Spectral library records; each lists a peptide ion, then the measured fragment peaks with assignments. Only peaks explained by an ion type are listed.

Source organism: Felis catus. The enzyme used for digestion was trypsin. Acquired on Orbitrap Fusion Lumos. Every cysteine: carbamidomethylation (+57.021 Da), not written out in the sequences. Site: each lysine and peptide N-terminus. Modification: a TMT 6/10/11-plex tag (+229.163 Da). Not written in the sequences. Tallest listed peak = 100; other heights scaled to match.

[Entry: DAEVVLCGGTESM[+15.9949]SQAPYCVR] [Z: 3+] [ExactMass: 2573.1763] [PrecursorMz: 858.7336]
MZ, abundance, ion
133.042, 9, imm C(cam)
158.092, 5, y1-NH3
175.118, 20, y1
216.096, 4, int(SQ)
230.169, 13, cleaved tag
233.127, 4, int(PY-CO)
235.074, 5, int(SM[+15.9949])
261.123, 4, int(PY)
274.121, 5, int(LC)
274.187, 5, y2
275.080, 8, int(CGG)
345.197, 6, b1
416.235, 5, b2
417.191, 5, y3-NH3
421.153, 6, int(PYC)
434.217, 9, y3
520.222, 4, int(PYCV)
545.276, 40, b3
597.279, 4, y4
616.351, 7, a4
644.344, 79, b4
677.308, 6, y5-NH3
694.333, 84, y5
715.413, 5, a5
725.405, 4, b5-H2O
743.412, 100, b5
748.348, 4, y6-NH3
765.370, 37, y6
856.496, 47, b6
893.428, 14, y7
963.434, 4, y8-NH3
980.458, 27, y8
988.530, 6, a7
1016.526, 17, b7
1063.496, 11, y9-CH4SO
1073.550, 8, b8
1130.569, 10, b9
1150.529, 19, y10-CH4SO
1214.525, 8, y10
1231.614, 5, b10
1279.569, 5, y11-CH4SO
1360.653, 5, b11
Reliability: 99%

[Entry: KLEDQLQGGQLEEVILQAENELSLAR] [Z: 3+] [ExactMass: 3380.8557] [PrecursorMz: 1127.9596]
MZ, abundance, ion
175.118, 18, y1
230.169, 19, cleaved tag
242.149, 8, int(QL)
243.108, 7, int(QGG)
243.134, 8, int(LE)
246.156, 7, y2
350.759, 8, b2^2
358.159, 9, int(LED)
415.279, 8, b3^2
446.271, 11, y4
472.794, 95, b4^2
536.823, 55, b5^2
559.355, 19, y5
559.430, 8, a1
587.426, 17, b1
593.365, 42, b6^2
657.394, 53, b7^2
685.904, 19, b8^2
686.406, 21, b8^2 isotope
700.510, 10, b2
714.415, 35, b9^2
714.917, 46, b9^2 isotope
769.933, 15, b10-NH3^2
778.445, 88, b10^2
778.946, 94, b10^2 isotope
802.440, 24, y7
829.560, 7, b3
834.985, 35, b11^2
899.506, 53, b12^2
931.482, 26, y8
944.580, 40, b4
955.018, 7, b13-H2O^2
955.518, 23, b13-NH3^2
964.028, 53, b13^2
964.529, 100, b13^2 isotope
1002.519, 49, y9
1013.561, 34, b14^2
1072.635, 22, b5
1113.557, 18, y10-NH3
1130.576, 38, y10
1185.722, 27, b6
1243.661, 55, y11
1313.774, 12, b7
1356.742, 29, y12
1357.747, 32, y12 isotope
1370.801, 11, b8
1455.812, 9, y13
1584.846, 9, y14
1585.853, 14, y14 isotope
Reliability: 99%

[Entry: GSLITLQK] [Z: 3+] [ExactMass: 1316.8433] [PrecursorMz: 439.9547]
MZ, abundance, ion
230.170, 28, cleaved tag
244.157, 6, y2-NH3^2
351.224, 4, y4-NH3^2
374.223, 22, b2
376.275, 52, y1
459.313, 23, a3
469.294, 6, b3-H2O
487.307, 100, b3
504.333, 49, y2
572.396, 5, a4
600.391, 34, b4
617.418, 10, y3
673.444, 5, a5
683.428, 25, b5-H2O
701.437, 22, b5
718.468, 6, y4
Reliability: 99%